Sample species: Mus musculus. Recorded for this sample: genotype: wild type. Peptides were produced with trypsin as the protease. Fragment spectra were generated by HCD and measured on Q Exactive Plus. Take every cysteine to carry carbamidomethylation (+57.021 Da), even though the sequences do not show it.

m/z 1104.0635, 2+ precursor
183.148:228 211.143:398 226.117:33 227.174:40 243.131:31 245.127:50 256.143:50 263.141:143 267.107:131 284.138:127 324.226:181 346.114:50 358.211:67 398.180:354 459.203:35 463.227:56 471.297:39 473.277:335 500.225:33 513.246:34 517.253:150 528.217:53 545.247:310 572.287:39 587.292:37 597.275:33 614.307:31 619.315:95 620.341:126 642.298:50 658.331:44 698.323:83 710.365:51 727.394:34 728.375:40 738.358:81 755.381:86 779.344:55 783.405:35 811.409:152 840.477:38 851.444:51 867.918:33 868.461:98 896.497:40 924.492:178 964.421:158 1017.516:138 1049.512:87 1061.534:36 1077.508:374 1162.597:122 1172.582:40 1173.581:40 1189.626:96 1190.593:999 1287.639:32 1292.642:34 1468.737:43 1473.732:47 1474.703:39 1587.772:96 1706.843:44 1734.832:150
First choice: HEPVGVCGQIIPWNFPLLM (99%)
PTMs: only the fixed ones; Formula: C103H155N25O25S2; Error: +2.6 ppm; Bond coverage: 12 of 18; Taxon: Mus musculus; Precursor neutral mass: 2206.112 Da
Annotation: 183.148: internal IP-CO | 211.143: internal IP | 227.174: internal II | 245.127: internal FP | 256.143: internal PW-CO | 263.141: y2 | 267.107: b2 | 284.138: internal PW | 324.226: internal IIP | 346.114: internal CGQ | 358.211: y3-H2O | 398.180: internal PWN | 463.227: b4 | 471.297: internal FPLL | 473.277: y4 | 513.246: internal PVGVC | 545.247: internal PWNF | 587.292: b11-NH3^2+ | 619.315: b6 | 620.341: y5 | 642.298: internal PWNFP | 755.381: internal PWNFPL | 779.344: b7 | 867.918: b15^2+ | 964.421: b9 | 1017.516: y8 | 1049.512: a10 | 1077.508: b10 | 1162.597: a11 | 1172.582: b11-H2O | 1173.581: b11-H2O isotope | 1190.593: b11 | 1287.639: b12 | 1473.732: b13 | 1587.772: b14 | 1706.843: a15 | 1734.832: b15